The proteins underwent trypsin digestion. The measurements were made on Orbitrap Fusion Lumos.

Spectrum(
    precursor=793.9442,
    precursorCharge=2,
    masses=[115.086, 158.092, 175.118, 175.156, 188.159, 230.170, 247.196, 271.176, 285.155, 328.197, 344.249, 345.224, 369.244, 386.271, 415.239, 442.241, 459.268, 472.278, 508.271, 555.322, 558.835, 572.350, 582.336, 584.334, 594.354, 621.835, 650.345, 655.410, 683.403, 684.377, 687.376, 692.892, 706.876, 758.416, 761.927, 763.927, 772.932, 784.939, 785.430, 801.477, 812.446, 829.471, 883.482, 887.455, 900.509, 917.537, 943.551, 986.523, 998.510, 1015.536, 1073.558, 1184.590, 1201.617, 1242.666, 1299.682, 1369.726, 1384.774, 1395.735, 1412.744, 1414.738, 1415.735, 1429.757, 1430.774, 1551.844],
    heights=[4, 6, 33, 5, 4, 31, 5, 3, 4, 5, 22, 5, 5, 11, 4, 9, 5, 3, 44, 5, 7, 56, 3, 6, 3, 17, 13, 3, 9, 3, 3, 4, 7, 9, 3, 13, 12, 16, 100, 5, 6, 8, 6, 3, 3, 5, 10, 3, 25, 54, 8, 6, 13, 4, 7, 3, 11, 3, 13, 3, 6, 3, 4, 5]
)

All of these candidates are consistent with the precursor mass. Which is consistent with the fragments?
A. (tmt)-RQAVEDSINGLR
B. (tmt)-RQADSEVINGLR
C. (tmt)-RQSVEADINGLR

The answer is C, (tmt)-RQSVEADINGLR. Compare the matched b and y ions: 15 for A, 15 for B and 19 for C.

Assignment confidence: 99%
Fragment matches:
| m/z | ion |
|---|---|
| 158.092 | y_1-NH3 |
| 175.118 | y_1 |
| 230.170 | cleaved tag |
| 271.176 | y_2-NH3 |
| 285.155 | int(ING) |
| 328.197 | y_3-NH3 |
| 345.224 | y_3 |
| 386.271 | b_1 |
| 442.241 | y_4-NH3 |
| 459.268 | y_4 |
| 508.271 | b_7(2+) |
| 555.322 | y_5-NH3 |
| 572.350 | y_5 |
| 584.334 | b_3-NH3 |
| 621.835 | b_9(2+) |
| 650.345 | b_10(2+) |
| 683.403 | b_4-NH3 |
| 687.376 | y_6 |
| 758.416 | y_7 |
| 784.939 | precursor-H2O(2+) |
| 785.430 | precursor-NH3(2+) |
| 801.477 | a_5 |
| 812.446 | b_5-NH3 |
| 829.471 | b_5 |
| 883.482 | b_6-NH3 |
| 887.455 | y_8 |
| 900.509 | b_6 |
| 986.523 | y_9 |
| 998.510 | b_7-NH3 |
| 1015.536 | b_7 |
| 1073.558 | y_10 |
| 1184.590 | y_11-NH3 |
| 1201.617 | y_11 |
| 1242.666 | b_9 |
| 1299.682 | b_10 |
| 1395.735 | b_11-NH3 |